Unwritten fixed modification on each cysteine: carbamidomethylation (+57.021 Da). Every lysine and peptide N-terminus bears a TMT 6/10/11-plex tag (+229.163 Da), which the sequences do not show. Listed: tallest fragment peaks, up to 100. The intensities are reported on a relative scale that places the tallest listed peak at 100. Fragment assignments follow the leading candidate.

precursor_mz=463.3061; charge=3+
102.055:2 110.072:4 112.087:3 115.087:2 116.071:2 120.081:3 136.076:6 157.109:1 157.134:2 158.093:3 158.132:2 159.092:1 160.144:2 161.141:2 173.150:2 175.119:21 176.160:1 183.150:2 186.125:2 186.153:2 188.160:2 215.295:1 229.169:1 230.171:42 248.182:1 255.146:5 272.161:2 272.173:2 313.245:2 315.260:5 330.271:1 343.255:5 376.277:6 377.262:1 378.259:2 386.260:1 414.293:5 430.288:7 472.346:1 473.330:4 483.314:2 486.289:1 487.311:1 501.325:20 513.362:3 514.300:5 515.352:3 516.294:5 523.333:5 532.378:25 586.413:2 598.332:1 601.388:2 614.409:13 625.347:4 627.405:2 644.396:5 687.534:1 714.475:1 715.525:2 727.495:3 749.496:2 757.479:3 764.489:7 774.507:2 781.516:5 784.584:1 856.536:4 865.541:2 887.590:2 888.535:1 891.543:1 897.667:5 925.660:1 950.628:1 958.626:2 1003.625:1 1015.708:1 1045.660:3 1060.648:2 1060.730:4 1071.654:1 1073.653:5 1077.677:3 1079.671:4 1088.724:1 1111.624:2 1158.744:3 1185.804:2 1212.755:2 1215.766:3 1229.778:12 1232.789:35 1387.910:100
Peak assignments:
m/z 175.12: y1 +R
m/z 532.38: y2 +K
m/z 774.51: y4 +IE
m/z 887.59: y5 +I
m/z 958.63: y6 +A
m/z 1045.66: y7 +S
m/z 523.33: y7^2
m/z 343.26: b1 +I
m/z 430.29: b2 +S
m/z 501.33: b3 +A
m/z 614.41: b4 +I
m/z 727.50: b5 +I
m/z 856.54: b6 +E
m/z 157.11: y1-18
m/z 158.09: y1-17
m/z 515.35: y2-17
m/z 644.40: y3-17
m/z 757.48: y4-17
m/z 483.31: b3-18
m/z 315.26: a1
m/z 473.33: a3
m/z 586.41: a4
m/z 1387.91: p
m/z 272.16: int. SAI
m/z 102.06: imm E
m/z 112.09: imm R-17
m/z 230.17: tag ion
Best candidate: ISAIIEKR - 99%
PTMs: only the fixed ones; Theoretical neutral mass: 1386.8964 Da; Precursor mass error: +0.0 ppm; Share of listed intensity explained: 59%; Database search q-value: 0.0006; Organism: Homo sapiens; Stretches of unproven order: none

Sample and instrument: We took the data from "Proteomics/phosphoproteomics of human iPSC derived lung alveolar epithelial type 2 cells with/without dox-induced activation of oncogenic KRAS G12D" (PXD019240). The sample was sourced from Homo sapiens. Sample details: strain: iPSC line with NKX2-1 GFP and SFTPC tdTomato reporters; material: iPSC-derived alveolar epithelial type 2 cells; genotype: doxycycline-inducible KRAS G12D in AAVS1; extract: whole proteome; tmt mix: doxycycline vs vehicle. Peptides were generated by digestion with trypsin. Mass spectrometer: Q Exactive HF-X. Fragment m/z values are singly charged equivalents where a charge could be assigned, and as recorded otherwise.